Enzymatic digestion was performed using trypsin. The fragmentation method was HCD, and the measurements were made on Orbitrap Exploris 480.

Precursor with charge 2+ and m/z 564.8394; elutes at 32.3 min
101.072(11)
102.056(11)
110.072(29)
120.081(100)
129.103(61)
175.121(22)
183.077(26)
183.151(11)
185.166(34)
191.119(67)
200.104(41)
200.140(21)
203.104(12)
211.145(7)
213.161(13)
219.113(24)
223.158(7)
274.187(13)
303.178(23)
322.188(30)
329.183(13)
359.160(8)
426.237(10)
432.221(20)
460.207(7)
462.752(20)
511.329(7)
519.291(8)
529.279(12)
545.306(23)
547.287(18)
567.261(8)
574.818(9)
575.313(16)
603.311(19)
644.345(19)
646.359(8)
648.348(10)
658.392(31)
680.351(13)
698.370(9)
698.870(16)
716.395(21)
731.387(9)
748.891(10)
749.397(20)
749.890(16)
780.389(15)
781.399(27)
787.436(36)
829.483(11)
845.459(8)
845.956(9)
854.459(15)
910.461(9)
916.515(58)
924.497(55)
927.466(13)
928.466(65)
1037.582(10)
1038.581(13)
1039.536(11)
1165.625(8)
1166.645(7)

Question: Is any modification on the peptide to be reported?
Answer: No, none.

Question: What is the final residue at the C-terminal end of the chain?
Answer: Residue: arginine (R).

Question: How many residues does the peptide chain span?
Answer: 10 residues long.

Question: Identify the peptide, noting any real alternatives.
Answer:
1. VISLLVDDVR (very high)

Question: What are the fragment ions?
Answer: 175.121 -> y1, 185.166 -> a2, 213.161 -> b2, 274.187 -> y2, 603.311 -> y5, 698.370 -> y6-H2O, 716.395 -> y6, 829.483 -> y7, 916.515 -> y8
Apparently also in the isolation window: AFAKEPLTTEQIHELLEAGR, 4+, precursor 564.06. Ions: 219.113 -> b2, 303.178 -> y3, 432.221 -> y4, 545.306 -> y5, 547.287 -> b5, 644.345 -> b6, 658.392 -> y6, 787.436 -> y7, 924.497 -> y8, 1037.582 -> y9